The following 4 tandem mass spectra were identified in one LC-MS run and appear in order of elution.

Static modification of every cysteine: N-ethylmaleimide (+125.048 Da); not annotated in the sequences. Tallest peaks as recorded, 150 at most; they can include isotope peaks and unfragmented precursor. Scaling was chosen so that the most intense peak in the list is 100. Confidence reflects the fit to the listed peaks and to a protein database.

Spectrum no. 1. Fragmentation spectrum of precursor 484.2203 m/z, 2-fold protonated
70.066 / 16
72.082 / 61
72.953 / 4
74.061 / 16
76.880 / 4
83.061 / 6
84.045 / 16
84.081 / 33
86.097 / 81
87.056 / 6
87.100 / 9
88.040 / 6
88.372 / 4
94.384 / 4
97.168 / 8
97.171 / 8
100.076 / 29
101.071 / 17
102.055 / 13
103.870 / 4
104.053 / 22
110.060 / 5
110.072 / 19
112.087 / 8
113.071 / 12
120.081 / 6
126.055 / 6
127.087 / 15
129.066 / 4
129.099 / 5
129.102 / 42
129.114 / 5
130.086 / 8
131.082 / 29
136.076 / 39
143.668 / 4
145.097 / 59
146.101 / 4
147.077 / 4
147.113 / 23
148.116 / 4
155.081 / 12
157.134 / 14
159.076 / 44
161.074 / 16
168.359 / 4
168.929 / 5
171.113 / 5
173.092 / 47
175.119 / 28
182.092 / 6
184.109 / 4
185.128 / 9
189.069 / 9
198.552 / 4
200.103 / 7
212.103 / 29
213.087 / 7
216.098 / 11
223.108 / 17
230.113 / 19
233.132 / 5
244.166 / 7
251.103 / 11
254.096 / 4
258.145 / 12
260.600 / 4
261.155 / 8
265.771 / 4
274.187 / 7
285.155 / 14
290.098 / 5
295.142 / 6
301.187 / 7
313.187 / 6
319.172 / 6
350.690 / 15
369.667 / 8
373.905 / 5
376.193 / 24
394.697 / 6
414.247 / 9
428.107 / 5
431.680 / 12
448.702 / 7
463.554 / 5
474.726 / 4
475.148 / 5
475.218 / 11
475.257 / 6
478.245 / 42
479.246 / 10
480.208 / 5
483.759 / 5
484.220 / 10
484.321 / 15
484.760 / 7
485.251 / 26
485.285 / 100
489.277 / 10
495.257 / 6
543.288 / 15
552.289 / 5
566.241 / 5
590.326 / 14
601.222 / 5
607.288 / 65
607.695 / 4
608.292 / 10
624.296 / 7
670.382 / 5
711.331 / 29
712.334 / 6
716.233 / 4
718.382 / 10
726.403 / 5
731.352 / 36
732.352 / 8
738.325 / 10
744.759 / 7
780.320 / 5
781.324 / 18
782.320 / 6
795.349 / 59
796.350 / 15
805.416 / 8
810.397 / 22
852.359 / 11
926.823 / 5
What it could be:
1. ATGMEGM(ox)VR [99%]
Modified residues: oxidation on M7
Source protein: Enhancer of mRNA-decapping protein 4 homolog (Ge-1, Q9VKK1)
Position in protein: 163-171
Observed mass: 966.426 Da
Labelled peaks: 607.288 is y5, 72.082 is imm(V), 145.097 is a2, 795.349 is y7, 173.092 is b2, 478.245 is y4, 731.352 is y7-CH4SO, 212.103 is b3-H2O, 175.119 is y1, 104.053 is imm(M), 230.113 is b3, 74.061 is imm(T), 84.045 is imm(E-H2O), 796.350 is y7 M+1, 543.288 is y5-CH4SO, 102.055 is imm(E), 155.081 is b2-H2O, 475.218 is precursor-H2O^2+, 479.246 is y4 M+1, 608.292 is y5 M+1, 738.325 is y6, 484.220 is precursor^2+, 414.247 is y4-CH4SO, 369.667 is y6^2+, 732.352 is y7-CH4SO M+1, 112.087 is imm(R-NH3), 274.187 is y2, 448.702 is y8^2+, 295.142 is y5-H2O^2+, 129.114 is imm(R), 146.101 is a2 M+1
Probable co-eluting peptide: YSQTIGGSR, 2+, precursor 484.74. Ions: 251.103 is b2, 319.172 is y3, 376.193 is y4, 480.208 is b4, 489.277 is y5, 590.326 is y6, 718.382 is y7, 805.416 is y8

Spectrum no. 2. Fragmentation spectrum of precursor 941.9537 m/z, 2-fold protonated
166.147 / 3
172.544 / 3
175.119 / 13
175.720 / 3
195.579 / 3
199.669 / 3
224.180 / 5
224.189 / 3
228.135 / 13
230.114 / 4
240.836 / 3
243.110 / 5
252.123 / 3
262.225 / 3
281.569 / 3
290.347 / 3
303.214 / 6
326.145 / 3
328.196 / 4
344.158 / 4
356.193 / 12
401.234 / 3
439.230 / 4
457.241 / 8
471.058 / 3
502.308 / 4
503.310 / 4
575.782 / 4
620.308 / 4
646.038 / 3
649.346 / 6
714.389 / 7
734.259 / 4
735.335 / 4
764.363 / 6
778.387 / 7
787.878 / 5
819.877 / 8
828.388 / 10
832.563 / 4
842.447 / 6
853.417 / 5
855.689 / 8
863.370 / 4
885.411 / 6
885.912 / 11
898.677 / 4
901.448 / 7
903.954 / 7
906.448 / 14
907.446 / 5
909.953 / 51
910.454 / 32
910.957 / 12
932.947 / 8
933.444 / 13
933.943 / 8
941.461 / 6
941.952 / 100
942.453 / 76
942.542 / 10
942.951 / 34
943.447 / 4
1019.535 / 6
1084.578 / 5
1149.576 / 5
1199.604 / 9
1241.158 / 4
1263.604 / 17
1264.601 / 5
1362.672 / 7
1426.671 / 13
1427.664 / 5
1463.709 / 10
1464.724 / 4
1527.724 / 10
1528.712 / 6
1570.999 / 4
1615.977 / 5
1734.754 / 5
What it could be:
1. INQTYDELQEM(ox)AQKR [99%]
Modified residues: oxidation on M11
Source protein: Karst, isoform E (kst, A8JNJ6)
Position in protein: 1007-1021
Observed mass: 1881.893 Da
Labelled peaks: 941.952 is precursor^2+, 942.453 is precursor^2+ M+1, 909.953 is precursor-CH4SO^2+, 942.951 is precursor^2+ M+2, 910.454 is precursor-CH4SO^2+ M+1, 1263.604 is y10, 906.448 is y7, 1426.671 is y11, 175.119 is y1, 933.444 is precursor-NH3^2+, 228.135 is b2, 910.957 is precursor-CH4SO^2+ M+2, 356.193 is b3, 885.912 is y14^2+ M+1, 1463.709 is y12-CH4SO, 1527.724 is y12, 828.388 is y13^2+, 1199.604 is y10-CH4SO, 819.877 is y13-NH3^2+, 933.943 is precursor-NH3^2+ M+1, 457.241 is b4, 932.947 is precursor-H2O^2+, 1362.672 is y11-CH4SO, 714.389 is y6-CH4SO, 778.387 is y6, 303.214 is y2, 1019.535 is y8, 764.363 is y12^2+, 649.346 is y5, 885.411 is y14^2+, 842.447 is y7-CH4SO, 1264.601 is y10 M+1, 1427.664 is y11 M+1, 1084.578 is y9-CH4SO, 853.417 is y14-CH4SO^2+, 243.110 is int NQ, 907.446 is y7 M+1, 230.114 is int QT, 1464.724 is y12-CH4SO M+1, 620.308 is b5, 943.447 is precursor^2+ M+3, 502.308 is y4, 344.158 is int NQT, 735.335 is b6, 328.196 is a3, 439.230 is b4-H2O, 326.145 is int NQT-H2O

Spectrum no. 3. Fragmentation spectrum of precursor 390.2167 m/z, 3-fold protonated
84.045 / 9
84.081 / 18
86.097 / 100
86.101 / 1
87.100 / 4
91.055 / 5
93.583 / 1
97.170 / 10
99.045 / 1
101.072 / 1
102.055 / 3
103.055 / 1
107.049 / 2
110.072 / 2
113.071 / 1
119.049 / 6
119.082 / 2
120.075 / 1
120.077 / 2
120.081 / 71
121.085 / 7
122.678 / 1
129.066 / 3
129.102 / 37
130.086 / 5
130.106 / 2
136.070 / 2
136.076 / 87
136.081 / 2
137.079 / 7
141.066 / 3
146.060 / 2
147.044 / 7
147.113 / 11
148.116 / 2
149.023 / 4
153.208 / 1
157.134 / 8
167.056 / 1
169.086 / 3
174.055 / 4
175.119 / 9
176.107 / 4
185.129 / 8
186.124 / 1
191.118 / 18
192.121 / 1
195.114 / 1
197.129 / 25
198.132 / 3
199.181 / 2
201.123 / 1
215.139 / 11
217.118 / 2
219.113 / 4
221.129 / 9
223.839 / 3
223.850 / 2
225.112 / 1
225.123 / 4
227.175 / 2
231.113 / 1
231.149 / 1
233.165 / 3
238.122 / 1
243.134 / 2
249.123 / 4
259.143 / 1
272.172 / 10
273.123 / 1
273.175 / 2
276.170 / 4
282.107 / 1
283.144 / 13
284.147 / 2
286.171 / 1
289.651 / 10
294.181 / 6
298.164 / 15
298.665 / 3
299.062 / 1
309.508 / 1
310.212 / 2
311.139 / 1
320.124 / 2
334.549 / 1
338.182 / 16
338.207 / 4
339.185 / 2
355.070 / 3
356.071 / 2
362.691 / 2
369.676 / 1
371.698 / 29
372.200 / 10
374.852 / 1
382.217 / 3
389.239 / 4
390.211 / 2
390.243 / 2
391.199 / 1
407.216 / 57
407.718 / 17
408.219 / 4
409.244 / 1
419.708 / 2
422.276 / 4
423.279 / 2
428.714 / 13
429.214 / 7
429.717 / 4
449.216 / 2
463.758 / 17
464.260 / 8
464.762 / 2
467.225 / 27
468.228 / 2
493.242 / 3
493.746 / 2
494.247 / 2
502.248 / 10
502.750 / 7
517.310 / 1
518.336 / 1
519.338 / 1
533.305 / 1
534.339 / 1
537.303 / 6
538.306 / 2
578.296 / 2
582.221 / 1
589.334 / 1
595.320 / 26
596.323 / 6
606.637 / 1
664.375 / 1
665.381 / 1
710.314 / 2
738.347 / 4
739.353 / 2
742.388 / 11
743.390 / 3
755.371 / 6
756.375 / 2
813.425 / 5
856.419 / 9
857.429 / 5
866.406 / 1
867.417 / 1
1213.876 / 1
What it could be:
1. ELLAFKEYR [99%]
Modified residues: none
Source protein: Karst, isoform E (kst, A8JNJ6)
Position in protein: 365-373
Observed mass: 1167.628 Da
Labelled peaks: 86.097 is imm(L/I), 136.076 is imm(Y), 120.081 is imm(F), 407.216 is y6^2+, 371.698 is y5^2+, 467.225 is y3, 595.320 is y4, 84.081 is imm(K-NH3), 191.118 is int AF-CO, 407.718 is y6^2+ M+1, 463.758 is y7^2+, 338.182 is y2, 298.164 is y4^2+, 742.388 is y5, 215.139 is a2, 372.200 is y5^2+ M+1, 289.651 is y4-NH3^2+, 84.045 is imm(E-H2O), 175.119 is y1, 464.260 is y7^2+ M+1, 157.134 is int LA-CO, 185.129 is int LA, 121.085 is imm(F) M+1, 137.079 is imm(Y) M+1, 596.323 is y4 M+1, 813.425 is y6, 408.219 is y6^2+ M+2, 276.170 is int FK, 338.207 is b3-H2O, 225.123 is b2-H2O, 219.113 is int AF, 87.100 is imm(L/I) M+1, 743.390 is y5 M+1, 102.055 is a1, 298.665 is y4^2+ M+1, 468.228 is y3 M+1, 199.181 is int LL-CO, 339.185 is y2 M+1, 449.216 is y3-H2O, 578.296 is y4-NH3, 362.691 is y5-H2O^2+, 464.762 is y7^2+ M+2, 227.175 is int LL, 243.134 is b2, 309.508 is y7^3+, 225.112 is y3-H2O^2+, 192.121 is int AF-CO M+1, 409.244 is b4-H2O

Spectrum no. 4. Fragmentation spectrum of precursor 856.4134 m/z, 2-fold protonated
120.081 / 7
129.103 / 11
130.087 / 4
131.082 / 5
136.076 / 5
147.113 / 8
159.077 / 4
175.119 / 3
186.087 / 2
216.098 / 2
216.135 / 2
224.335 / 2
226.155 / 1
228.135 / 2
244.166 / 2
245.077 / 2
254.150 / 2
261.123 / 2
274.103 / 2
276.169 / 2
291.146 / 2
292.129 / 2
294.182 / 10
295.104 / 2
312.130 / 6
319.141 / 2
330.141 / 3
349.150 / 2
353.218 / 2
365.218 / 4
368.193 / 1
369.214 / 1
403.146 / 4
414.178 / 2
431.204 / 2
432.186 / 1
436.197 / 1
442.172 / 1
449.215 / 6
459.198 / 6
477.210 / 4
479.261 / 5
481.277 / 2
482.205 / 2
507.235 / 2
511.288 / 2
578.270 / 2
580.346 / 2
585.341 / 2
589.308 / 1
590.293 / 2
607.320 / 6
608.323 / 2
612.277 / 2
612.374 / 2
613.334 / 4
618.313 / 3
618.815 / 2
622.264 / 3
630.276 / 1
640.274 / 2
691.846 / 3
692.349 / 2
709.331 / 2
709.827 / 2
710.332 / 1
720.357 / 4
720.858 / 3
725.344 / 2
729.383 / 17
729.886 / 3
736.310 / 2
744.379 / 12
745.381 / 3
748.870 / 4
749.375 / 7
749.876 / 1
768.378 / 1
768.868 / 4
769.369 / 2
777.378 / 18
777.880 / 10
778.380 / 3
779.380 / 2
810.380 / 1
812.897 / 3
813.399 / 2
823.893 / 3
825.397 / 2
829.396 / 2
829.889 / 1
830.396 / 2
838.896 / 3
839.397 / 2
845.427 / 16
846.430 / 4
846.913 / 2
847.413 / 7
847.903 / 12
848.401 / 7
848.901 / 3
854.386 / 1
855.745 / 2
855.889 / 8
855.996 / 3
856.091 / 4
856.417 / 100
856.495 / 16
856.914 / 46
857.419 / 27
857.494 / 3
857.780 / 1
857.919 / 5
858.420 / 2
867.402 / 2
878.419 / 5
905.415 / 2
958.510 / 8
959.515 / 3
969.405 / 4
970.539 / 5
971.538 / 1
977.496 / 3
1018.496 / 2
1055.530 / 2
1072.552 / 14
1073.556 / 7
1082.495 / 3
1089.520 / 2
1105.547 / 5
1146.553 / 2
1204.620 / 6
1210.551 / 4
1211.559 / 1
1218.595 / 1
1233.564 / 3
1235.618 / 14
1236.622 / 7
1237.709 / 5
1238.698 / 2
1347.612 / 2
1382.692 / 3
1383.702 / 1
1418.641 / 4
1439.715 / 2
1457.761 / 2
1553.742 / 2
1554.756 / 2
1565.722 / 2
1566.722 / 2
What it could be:
1. SAGGGFYNLTHQNAFK [99%]
Modified residues: none
Source protein: E3 SUMO-protein ligase RanBP2 (Nup358, A0A0B4K7J2)
Position in protein: 2515-2530
Observed mass: 1710.812 Da
Labelled peaks: 856.417 is precursor^2+, 856.914 is precursor^2+ M+1, 857.419 is precursor^2+ M+2, 777.378 is y14^2+, 845.427 is y7, 1235.618 is y10, 1072.552 is y9, 744.379 is y6, 847.903 is precursor-NH3^2+, 129.103 is y1-H2O, 777.880 is y14^2+ M+1, 294.182 is y2, 958.510 is y8, 147.113 is y1, 120.081 is imm(F), 1236.622 is y10 M+1, 848.401 is precursor-NH3^2+ M+1, 749.375 is y13^2+ M+1, 1073.556 is y9 M+1, 847.413 is precursor-H2O^2+, 459.198 is b6-H2O, 449.215 is a6, 607.320 is y5, 312.130 is b5-H2O, 857.919 is precursor^2+ M+3, 479.261 is y4, 136.076 is imm(Y), 131.082 is a2, 748.870 is y13^2+, 365.218 is y3, 846.430 is y7 M+1, 159.077 is b2, 1418.641 is b14, 130.087 is y1-NH3, 720.357 is y12^2+, 477.210 is b6, 768.868 is y14-NH3^2+, 778.380 is y14^2+ M+2, 691.846 is y11^2+, 618.313 is y10^2+, 1233.564 is b12, 720.858 is y12^2+ M+1, 1382.692 is y11, 959.515 is y8 M+1, 812.897 is y15^2+, 745.381 is y6 M+1, 330.141 is b5, 622.264 is b7-H2O, 848.901 is precursor-NH3^2+ M+2, 1055.530 is y9-NH3, 1553.742 is y14, 1566.722 is b15 M+1, 1565.722 is b15, 709.827 is b14^2+, 612.277 is a7, 216.098 is b3, 186.087 is int NA, 769.369 is y14-NH3^2+ M+1, 1347.612 is b13, 867.402 is b9, 692.349 is y11^2+ M+1, 319.141 is int GGGF, 813.399 is y15^2+ M+1, 608.323 is y5 M+1, 640.274 is b7, 618.815 is y10^2+ M+1, 590.293 is y5-NH3, 276.169 is y2-H2O, 228.135 is int NL, 482.205 is int GFYN, 1554.756 is y14 M+1, 1439.715 is y12, 736.310 is b8-H2O, 749.876 is y13^2+ M+2, 1383.702 is y11 M+1, 710.332 is b14^2+ M+1, 1218.595 is y10-NH3, 768.378 is y14-H2O^2+
Probable co-eluting peptide: SADEVQIDEFAANM(ox)R, 2+, precursor 856.38. Ions: 175.119 is y1, 274.103 is b3, 403.146 is b4, 436.197 is y3, 507.235 is y4, 578.270 is y5, 630.276 is b6, 725.344 is y6, 854.386 is y7, 969.405 is y8, 1082.495 is y9, 1210.551 is y10

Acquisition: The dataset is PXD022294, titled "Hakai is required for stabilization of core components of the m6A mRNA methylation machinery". Taxonomy: Drosophila melanogaster. Conditions of this sample: strain: S2R+; material: cells; genotype: control knockdown (lacZ dsRNA). The peptides result from digestion with trypsin. Measured on Q Exactive Plus (HCD).